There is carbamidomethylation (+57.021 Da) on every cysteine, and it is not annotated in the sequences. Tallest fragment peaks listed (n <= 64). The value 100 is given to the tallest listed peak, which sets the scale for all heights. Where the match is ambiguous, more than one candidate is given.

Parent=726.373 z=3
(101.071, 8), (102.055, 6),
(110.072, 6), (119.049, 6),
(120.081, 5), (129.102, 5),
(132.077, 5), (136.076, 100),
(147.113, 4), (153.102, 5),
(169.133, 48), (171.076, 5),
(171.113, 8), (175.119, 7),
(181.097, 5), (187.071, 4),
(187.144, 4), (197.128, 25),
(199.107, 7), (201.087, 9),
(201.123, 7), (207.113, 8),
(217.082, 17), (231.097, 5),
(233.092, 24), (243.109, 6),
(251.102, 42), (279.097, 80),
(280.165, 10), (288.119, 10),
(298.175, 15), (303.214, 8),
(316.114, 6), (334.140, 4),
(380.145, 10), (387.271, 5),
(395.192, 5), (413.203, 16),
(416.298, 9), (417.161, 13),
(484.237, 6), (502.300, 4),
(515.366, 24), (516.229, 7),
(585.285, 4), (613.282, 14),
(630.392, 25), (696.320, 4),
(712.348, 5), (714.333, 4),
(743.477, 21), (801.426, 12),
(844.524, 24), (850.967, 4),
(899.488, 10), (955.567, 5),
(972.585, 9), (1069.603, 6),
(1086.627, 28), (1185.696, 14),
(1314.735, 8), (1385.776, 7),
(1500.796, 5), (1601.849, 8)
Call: YDTPVTDAEVNQTLDVLRK
Probability: 0.99
Next best: none
Molecular formula: C94H153N25O34
Backbone bonds with an ion: 17 of 18
Species: Bordetella bronchiseptica
Residues the ladder does not order: Y1-D2
What each peak is: 101.071 Q immonium | 102.055 E immonium | 129.102 y1-H2O | 136.076 Y immonium | 147.113 y1 | 169.133 int(PV-CO) | 171.113 int(TP-CO) | 181.097 int(TP-H2O) | 187.071 int(DA) | 197.128 int(PV) | 199.107 int(TP) | 201.087 int(AE) | 201.123 int(VT) | 217.082 int(DT) | 243.109 int(NQ) | 251.102 a2 | 279.097 b2 | 280.165 int(TPV-H2O) | 288.119 int(TDA) | 298.175 int(TPV) | 303.214 y2 | 316.114 int(DAE) | 380.145 b3 | 413.203 int(DTPV) | 416.298 y3 | 417.161 int(TDAE) | 484.237 int(PVTDA) | 515.366 y4 | 613.282 int(PVTDAE) | 630.392 y5 | 743.477 y6 | 801.426 y14++ | 844.524 y7 | 850.967 y15++ | 899.488 y16++ | 972.585 y8 | 1069.603 y9-NH3 | 1086.627 y9 | 1185.696 y10 | 1314.735 y11 | 1385.776 y12 | 1500.796 y13 | 1601.849 y14

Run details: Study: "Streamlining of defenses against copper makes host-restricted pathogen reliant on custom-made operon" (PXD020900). The sample derives from Bordetella bronchiseptica. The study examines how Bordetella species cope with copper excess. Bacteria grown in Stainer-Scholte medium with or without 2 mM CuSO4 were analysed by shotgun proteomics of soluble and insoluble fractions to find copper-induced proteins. Sample details: material: cells; medium: Stainer-Scholte medium. enzyme=trypsin. The measurements were made on Q Exactive.